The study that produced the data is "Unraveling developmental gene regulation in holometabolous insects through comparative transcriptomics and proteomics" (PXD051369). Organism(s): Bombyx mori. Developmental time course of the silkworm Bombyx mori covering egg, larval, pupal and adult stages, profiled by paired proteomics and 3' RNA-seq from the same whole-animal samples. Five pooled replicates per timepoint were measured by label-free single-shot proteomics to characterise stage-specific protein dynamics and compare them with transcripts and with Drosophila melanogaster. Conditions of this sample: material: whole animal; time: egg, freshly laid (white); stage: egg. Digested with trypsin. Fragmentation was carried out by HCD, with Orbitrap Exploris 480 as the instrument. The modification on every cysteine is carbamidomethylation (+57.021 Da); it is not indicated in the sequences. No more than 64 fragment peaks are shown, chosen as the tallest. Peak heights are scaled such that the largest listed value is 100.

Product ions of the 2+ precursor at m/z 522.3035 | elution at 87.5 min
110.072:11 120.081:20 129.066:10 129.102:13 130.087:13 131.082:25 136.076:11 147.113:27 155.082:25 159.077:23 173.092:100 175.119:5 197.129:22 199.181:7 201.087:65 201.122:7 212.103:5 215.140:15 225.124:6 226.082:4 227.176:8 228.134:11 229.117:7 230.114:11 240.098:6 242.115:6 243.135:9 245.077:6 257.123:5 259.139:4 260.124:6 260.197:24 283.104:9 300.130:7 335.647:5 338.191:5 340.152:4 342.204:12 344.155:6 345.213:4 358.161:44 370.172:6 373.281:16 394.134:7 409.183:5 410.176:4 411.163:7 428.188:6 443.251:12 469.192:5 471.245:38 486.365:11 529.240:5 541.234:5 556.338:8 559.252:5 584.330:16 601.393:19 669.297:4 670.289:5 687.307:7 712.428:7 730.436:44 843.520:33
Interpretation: AEIEDILIK [almost certain]
Formula: C47H82N10O16; Calculated mass: 1042.5910 Da; Explained intensity: 60%; Backbone bonds with an ion: 7 of 8; Stretches of unproven order: A1-E2
Ion assignments:
173.092 a(2)
201.087 b(2)
358.161 int IED
730.436 y(6)
471.245 int IEDI
843.520 y(7)
147.113 y(1)
260.197 y(2)
601.393 y(5)
373.281 y(3)
215.140 int EI-CO
129.102 y(1)-H2O
130.087 y(1)-NH3
342.204 int DIL
486.365 y(4)
243.135 int EI
227.176 int IL
199.181 int IL-CO
201.122 int DI-CO
229.117 int DI
712.428 y(6)-H2O
225.124 int EI-H2O
245.077 int ED
340.152 int IED-H2O